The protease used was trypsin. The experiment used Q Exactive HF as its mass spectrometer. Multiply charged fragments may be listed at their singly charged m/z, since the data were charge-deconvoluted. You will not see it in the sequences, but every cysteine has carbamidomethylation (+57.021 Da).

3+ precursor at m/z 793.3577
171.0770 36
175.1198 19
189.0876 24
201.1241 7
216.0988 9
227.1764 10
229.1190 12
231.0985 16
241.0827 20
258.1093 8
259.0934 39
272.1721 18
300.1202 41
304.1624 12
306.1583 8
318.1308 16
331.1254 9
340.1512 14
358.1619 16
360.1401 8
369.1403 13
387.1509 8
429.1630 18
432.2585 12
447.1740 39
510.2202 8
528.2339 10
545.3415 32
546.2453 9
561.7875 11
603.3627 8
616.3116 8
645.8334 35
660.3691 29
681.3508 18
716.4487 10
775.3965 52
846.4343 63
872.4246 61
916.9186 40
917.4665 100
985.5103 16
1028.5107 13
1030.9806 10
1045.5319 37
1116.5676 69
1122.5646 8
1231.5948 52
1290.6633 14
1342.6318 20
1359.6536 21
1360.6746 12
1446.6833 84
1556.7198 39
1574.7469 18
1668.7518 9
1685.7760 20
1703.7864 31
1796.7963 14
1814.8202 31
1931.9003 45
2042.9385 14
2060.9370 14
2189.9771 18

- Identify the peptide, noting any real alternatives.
  STEEVEEQSQDAQAADDLKER, almost certain, 99%

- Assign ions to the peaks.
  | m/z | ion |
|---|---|
| 175.1198 | y1 |
| 304.1624 | y2 |
| 432.2585 | y3 |
| 545.3415 | y4 |
| 660.3691 | y5 |
| 775.3965 | y6 |
| 846.4343 | y7 |
| 917.4665 | y8 |
| 1045.5319 | y9 |
| 1116.5676 | y10 |
| 1231.5948 | y11 |
| 1359.6536 | y12 |
| 1446.6833 | y13 |
| 1574.7469 | y14 |
| 1703.7864 | y15 |
| 916.9186 | y16 2+ |
| 1931.9003 | y17 |
| 2060.9370 | y18 |
| 1030.9806 | y18 2+ |
| 2189.9771 | y19 |
| 189.0876 | b2 |
| 318.1308 | b3 |
| 447.1740 | b4 |
| 546.2453 | b5 |
| 1028.5107 | y9-NH3 |
| 1342.6318 | y12-NH3 |
| 1685.7760 | y15-H2O |
| 1814.8202 | y16-H2O |
| 2042.9385 | y18-H2O |
| 171.0770 | b2-H2O |
| 300.1202 | b3-H2O |
| 429.1630 | b4-H2O |
| 528.2339 | b5-H2O |
| 201.1241 | internal EV-CO |
| 216.0988 | internal QS |
| 229.1190 | internal EV |
| 231.0985 | internal TE |
| 241.0827 | internal EE-H2O |
| 258.1093 | internal EQ |
| 259.0934 | internal EE |
| 331.1254 | internal SQD |
| 340.1512 | internal EEV-H2O |
| 358.1619 | internal EEV |
| 360.1401 | internal TEE |
| 369.1403 | internal EEQ-H2O |
| 387.1509 | internal EEQ |

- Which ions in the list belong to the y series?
  y1, y2, y3, y4, y5, y6, y7, y8, y9, y10, y11, y12, y13, y14, y15, y16, y17, y18 and y19.